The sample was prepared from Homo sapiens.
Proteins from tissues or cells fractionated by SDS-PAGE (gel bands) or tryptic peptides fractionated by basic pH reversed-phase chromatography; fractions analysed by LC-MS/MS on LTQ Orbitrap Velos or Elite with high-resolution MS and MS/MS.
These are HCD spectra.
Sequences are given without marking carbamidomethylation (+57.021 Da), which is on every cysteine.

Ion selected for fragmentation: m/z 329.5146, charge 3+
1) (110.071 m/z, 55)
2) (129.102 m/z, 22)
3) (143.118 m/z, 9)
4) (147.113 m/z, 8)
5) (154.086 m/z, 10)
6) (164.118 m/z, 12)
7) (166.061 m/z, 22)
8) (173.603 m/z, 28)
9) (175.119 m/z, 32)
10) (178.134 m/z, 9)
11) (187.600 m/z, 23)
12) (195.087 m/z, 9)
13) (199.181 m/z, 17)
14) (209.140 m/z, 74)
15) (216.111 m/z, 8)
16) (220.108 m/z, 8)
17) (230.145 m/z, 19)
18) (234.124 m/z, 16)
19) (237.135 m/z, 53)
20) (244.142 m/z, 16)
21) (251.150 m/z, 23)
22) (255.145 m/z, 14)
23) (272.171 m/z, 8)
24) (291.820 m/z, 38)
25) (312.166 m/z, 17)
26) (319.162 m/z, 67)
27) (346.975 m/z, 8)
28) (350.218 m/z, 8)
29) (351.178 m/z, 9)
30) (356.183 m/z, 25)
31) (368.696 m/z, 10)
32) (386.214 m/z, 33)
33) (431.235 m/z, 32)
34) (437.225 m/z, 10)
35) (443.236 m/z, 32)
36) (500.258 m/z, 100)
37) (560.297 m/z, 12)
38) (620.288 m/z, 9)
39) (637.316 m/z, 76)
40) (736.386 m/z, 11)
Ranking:
#1 LHVHGGGGPR, 99%
Formula: C42H67N17O11 | Protein's organism: Homo sapiens | Measured neutral mass: 985.522 Da | Order taken from the database: none
Assigned peaks: 110.07 -> immonium H, 175.12 -> y1, 195.09 -> internal-HG, 209.14 -> internal-HV-CO, 237.14 -> internal-HV, 244.14 -> b4²⁺, 251.15 -> b2, 255.15 -> y2-NH3, 272.17 -> y2, 291.82 -> y9³⁺, 312.17 -> y3-NH3, 319.16 -> y7²⁺, 350.22 -> b3, 351.18 -> internal-VHGG, 368.70 -> y8²⁺, 386.21 -> y4, 437.23 -> y9²⁺, 443.24 -> y5, 500.26 -> y6, 620.29 -> y7-NH3, 637.32 -> y7, 736.39 -> y8